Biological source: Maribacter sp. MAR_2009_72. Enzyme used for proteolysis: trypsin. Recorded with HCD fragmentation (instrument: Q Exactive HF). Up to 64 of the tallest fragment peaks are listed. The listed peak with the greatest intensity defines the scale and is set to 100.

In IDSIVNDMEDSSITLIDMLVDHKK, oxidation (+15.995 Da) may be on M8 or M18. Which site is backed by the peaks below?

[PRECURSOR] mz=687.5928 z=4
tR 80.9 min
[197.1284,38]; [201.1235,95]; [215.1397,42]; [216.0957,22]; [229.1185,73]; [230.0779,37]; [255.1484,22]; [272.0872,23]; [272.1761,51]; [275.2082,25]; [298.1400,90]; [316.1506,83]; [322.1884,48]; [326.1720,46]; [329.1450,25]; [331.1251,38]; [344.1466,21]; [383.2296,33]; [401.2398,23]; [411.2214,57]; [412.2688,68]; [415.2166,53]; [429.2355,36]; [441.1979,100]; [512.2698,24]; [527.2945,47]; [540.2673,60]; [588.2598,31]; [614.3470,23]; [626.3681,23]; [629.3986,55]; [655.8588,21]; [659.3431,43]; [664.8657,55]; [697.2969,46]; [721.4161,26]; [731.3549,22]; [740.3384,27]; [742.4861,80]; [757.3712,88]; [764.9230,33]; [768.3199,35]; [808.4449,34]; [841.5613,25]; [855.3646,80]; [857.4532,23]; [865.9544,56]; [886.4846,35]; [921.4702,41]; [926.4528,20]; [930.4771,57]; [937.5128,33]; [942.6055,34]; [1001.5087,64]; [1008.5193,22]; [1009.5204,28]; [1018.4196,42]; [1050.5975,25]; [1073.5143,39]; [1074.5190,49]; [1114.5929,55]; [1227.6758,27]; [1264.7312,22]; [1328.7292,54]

Supporting ion data: y15++ at 865.9544, y16++ at 930.4771 and y8 at 1001.5087. Fit: M18, not M8. M18 is the site: IDSIVNDMEDSSITLIDM(+15.99)LVDHKK.

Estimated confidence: 0.99
Interpreted peaks:
275.2082,y2
412.2688,y3
527.2945,y4
626.3681,y5
886.4846,y7
1001.5087,y8
1114.5929,y9
1227.6758,y10
614.3470,y10++
1328.7292,y11
664.8657,y11++
721.4161,y12++
764.9230,y13++
808.4449,y14++
865.9544,y15++
930.4771,y16++
229.1185,b2
316.1506,b3
429.2355,b4
757.3712,b7
255.1484,y4-H2O++
937.5128,y8-CH4SO
1050.5975,y9-CH4SO
1264.7312,y11-CH4SO
655.8588,y11-H2O++
921.4702,y16-H2O++
298.1400,b3-H2O
411.2214,b4-H2O
740.3384,b7-NH3
201.1235,a2
401.2398,a4
197.1284,int. IT-H2O
215.1397,int. IT
230.0779,int. ND
329.1450,int. VND
415.2166,int. DSIV
Likely co-fragmented peptide: TNDLAGDGTTTATVLAQAIVK, charge 3, m/z 687.37; its peaks: b3 331.1251, y6 629.3986, y7 742.4861, y9 942.6055